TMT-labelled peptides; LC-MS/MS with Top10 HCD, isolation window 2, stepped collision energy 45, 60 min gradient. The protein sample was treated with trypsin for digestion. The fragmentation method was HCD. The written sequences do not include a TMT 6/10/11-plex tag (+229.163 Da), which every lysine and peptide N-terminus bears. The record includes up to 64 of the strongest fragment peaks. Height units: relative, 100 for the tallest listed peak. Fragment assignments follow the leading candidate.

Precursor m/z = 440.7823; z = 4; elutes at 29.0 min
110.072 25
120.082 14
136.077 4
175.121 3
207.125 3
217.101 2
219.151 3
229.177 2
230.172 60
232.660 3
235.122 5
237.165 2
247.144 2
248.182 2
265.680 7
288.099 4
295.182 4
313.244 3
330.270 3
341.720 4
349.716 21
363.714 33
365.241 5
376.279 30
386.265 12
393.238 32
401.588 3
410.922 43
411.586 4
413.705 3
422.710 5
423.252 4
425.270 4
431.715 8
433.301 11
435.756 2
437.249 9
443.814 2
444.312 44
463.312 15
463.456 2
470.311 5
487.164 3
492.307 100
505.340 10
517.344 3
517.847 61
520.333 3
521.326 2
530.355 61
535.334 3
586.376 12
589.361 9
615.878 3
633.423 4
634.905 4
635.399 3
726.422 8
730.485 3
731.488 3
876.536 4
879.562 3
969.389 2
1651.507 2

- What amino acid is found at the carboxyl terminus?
  K, that is, lysine.

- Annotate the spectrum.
  110.072 -> imm(H), 120.082 -> imm(F), 136.077 -> imm(Y), 207.125 -> internal-PH-CO, 230.172 -> intact tag, 235.122 -> internal-PH, 265.680 -> y3++, 363.714 -> b4++, 365.241 -> a1, 376.279 -> y1, 393.238 -> b1, 410.922 -> b6+++, 433.301 -> y2, 437.249 -> b5++, 444.312 -> y4++, 492.307 -> b2, 505.340 -> internal-FK, 517.847 -> y5++, 530.355 -> y3, 586.376 -> y6++, 589.361 -> b3, 615.878 -> b6++, 634.905 -> y7++, 726.422 -> b4

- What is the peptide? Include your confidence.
  YVPHFKPGK
Match confidence: very strong, 99%
Alternatives: none found

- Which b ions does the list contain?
  b1, b2, b3, b4, b5 and b6.

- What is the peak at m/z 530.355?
  m/z 530.355 = y3; the last 3 residues (PGK), charge 1+.

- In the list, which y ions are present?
  y1, y2, y3, y4, y5, y6 and y7.

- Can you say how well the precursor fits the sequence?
  Theoretical m/z = 440.7761, thus error = +14.0 ppm.